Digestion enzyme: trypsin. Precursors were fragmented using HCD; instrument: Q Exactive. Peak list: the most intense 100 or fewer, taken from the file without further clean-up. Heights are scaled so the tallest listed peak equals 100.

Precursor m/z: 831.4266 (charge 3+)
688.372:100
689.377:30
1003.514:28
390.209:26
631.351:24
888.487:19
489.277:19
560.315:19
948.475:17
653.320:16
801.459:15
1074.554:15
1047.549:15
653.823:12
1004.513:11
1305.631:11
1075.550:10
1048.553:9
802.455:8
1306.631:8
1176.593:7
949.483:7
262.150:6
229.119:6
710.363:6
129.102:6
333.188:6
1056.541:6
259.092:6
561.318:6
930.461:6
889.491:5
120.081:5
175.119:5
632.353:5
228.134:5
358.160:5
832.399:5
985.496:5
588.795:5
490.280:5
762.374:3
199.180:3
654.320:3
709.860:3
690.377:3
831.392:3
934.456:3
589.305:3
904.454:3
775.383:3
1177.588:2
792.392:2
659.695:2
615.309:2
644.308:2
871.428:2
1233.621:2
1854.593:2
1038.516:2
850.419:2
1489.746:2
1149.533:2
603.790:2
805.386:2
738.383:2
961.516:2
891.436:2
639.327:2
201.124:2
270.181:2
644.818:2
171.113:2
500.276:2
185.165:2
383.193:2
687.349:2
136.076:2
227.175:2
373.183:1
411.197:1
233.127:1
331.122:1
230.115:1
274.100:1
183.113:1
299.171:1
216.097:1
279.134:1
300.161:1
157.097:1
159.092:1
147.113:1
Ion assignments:
- 175.12: y1
- 262.15: y2
- 333.19: y3
- 390.21: y4
- 489.28: y5
- 560.32: y6
- 631.35: y7
- 688.37: y8
- 801.46: y9
- 888.49: y10
- 1003.51: y11
- 1074.55: y12
- 157.10: b2
- 615.31: b7
- 762.37: b8
- 948.48: b10
- 1047.55: b11
- 1176.59: b12
- 588.80: b12(2+)
- 1305.63: b13
- 653.32: b13(2+)
- 709.86: b14(2+)
- 1489.75: b15
- 373.18: y4-NH3
- 985.50: y11-H2O
- 1056.54: y12-H2O
- 930.46: b10-H2O
- 644.31: b13-H2O(2+)
- 129.10: a2
- 171.11: internal LG
- 183.11: internal SL-H2O
- 201.12: internal SL
- 216.10: internal GSA
- 228.13: internal AVG
- 229.12: internal VE
- 259.09: internal EE
- 299.17: internal GAAV
- 331.12: internal GSAD
- 358.16: internal VEE
- 120.08: imm F
- 490.28: y5 isotope
- 561.32: y6 isotope
- 632.35: y7 isotope
- 653.82: b13(2+) isotope
- 654.32: b13(2+) 2nd isotope
- 689.38: y8 isotope
- 690.38: y8 2nd isotope
- 802.46: y9 isotope
- 889.49: y10 isotope
- 949.48: b10 isotope
- 1004.51: y11 isotope
- 1048.55: b11 isotope
- 1075.55: y12 isotope
- 1177.59: b12 isotope
- 1306.63: b13 isotope
Proposed sequence: GVGSADKFSVVEELADSLGAAVGASR
Probability: 99%
Modified residues: none
Share of listed intensity explained: 87%
Cleavages seen: 19 of 25
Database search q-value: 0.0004
Measured neutral mass: 2491.258 Da